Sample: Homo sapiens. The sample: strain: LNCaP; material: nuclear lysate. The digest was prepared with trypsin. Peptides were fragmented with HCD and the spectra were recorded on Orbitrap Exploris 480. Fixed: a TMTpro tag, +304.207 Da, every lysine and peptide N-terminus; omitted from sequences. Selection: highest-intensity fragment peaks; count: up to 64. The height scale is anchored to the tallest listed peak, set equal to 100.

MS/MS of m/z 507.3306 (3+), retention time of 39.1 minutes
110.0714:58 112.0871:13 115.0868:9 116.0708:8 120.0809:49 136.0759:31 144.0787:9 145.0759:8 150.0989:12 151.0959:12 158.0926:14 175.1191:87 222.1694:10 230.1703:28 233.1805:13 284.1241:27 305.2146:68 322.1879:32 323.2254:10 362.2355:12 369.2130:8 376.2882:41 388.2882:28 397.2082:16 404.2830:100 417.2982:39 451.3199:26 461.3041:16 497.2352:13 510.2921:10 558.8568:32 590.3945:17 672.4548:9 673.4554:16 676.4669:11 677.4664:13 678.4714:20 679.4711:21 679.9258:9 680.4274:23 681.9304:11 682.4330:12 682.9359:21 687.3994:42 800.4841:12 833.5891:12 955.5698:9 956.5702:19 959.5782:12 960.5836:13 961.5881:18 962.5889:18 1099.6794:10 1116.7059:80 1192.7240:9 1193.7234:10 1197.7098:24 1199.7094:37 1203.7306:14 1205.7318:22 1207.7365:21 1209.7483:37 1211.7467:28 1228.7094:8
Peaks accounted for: y1+ 175.1191, y4+ 833.5891, y4++ 417.2982, y7+ 1116.7059, y7++ 558.8568, b1+ 404.2830, b4+ 687.3994, b5+ 800.4841, y1-NH3+ 158.0926, y2-NH3+ 590.3945, y7-NH3+ 1099.6794, a1+ 376.2882, int PAD 284.1241, int PADL 397.2082, int PADLL 510.2921, immonium R-NH3 112.0871, cleaved tag 305.2146
First choice: VPADLLKR
Estimated probability: 0.95
Modified residues: only the fixed ones
Calculated monoisotopic mass: 1518.9743 Da
Precursor mass error: -2.8 ppm
Explained intensity: 42%
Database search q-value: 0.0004
Source protein: DNA-dependent protein kinase catalytic subunit (PRKDC, P78527)
Protein's organism: Homo sapiens
Precursor neutral mass: 1518.970 Da
Order not shown by the fragments: P2-D4, L6-K7